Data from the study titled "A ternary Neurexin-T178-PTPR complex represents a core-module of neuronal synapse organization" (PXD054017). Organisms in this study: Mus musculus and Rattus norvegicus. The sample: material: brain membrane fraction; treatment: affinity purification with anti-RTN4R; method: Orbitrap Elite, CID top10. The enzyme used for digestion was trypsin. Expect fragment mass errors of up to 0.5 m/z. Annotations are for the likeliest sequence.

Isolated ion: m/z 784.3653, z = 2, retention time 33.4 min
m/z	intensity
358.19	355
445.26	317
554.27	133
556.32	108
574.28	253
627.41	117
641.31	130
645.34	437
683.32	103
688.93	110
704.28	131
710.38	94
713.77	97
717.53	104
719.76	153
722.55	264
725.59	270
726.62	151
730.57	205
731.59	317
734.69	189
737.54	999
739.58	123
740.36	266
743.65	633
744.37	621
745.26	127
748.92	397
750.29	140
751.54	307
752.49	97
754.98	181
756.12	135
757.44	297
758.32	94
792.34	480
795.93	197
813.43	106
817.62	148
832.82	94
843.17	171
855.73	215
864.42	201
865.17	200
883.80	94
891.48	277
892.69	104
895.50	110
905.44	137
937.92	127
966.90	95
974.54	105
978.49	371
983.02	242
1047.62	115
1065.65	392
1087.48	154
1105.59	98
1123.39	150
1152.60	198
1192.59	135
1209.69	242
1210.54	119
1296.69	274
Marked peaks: 358.19 y4, 445.26 y5 +S, 574.28 y6 +E, 645.34 y7 +A, 792.34 y8 +F, 891.48 y9 +V, 978.49 y10 +S, 1065.65 y11 +S, 1152.60 y12 +S, 1209.69 y13 +G, 1296.69 y14 +S, 1123.39 b11, 556.32 y6-H2O, 905.44 b9-H2O, 1105.59 b11-H2O, 1192.59 y13-NH3 or b12-H2O
What it could be:
1. [Formyl]-KDSGSSSVFAESPGGK, moderate, 80%
2. K[Formyl]DSGSSSVFAESPGGK, very low, 10%
Too few site-determining ions to place the modification firmly.